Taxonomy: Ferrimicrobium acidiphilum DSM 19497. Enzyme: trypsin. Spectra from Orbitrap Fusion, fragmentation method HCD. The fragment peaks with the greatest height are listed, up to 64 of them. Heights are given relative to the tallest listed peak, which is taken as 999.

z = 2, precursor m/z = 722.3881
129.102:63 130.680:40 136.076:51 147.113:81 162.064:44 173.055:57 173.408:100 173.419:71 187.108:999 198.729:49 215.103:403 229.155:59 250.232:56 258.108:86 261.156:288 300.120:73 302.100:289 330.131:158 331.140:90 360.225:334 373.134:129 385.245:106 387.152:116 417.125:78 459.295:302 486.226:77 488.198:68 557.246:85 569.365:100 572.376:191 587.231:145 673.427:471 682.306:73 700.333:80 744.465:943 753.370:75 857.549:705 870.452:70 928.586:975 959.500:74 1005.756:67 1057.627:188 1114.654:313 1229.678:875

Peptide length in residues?
It contains 14 residues.

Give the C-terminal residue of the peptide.
K, lysine.

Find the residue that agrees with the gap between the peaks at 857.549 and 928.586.
Spacing 71.037 -> alanine (A), residue mass 71.037.

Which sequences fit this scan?
  DVDGEALATLVVNK (near certain)

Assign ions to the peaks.
147.113 [y1 +K]; 261.156 [y2 +N]; 360.225 [y3 +V]; 459.295 [y4 +V]; 572.376 [y5 +L]; 673.427 [y6 +T]; 744.465 [y7 +A]; 857.549 [y8 +L]; 928.586 [y9 +A]; 1057.627 [y10 +E]; 1114.654 [y11 +G]; 1229.678 [y12 +D]; 215.103 [b2 +DV]; 330.131 [b3 +D]; 387.152 [b4 +G]; 587.231 [b6 +EA]; 129.102 [y1-H2O]; 682.306 [b7-H2O]; 187.108 [a2]; 173.055 [int DG]; 258.108 [int GEA]; 302.100 [int DGE]; 373.134 [int DGEA]; 385.245 [int ATLV]

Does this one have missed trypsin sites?
No missed cleavages.

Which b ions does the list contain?
b2, b3, b4 and b6.

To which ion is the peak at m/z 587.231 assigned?
The peak at m/z 587.231 is the ion b6, which here means the first 6 residues (DVDGEA), charge 1+.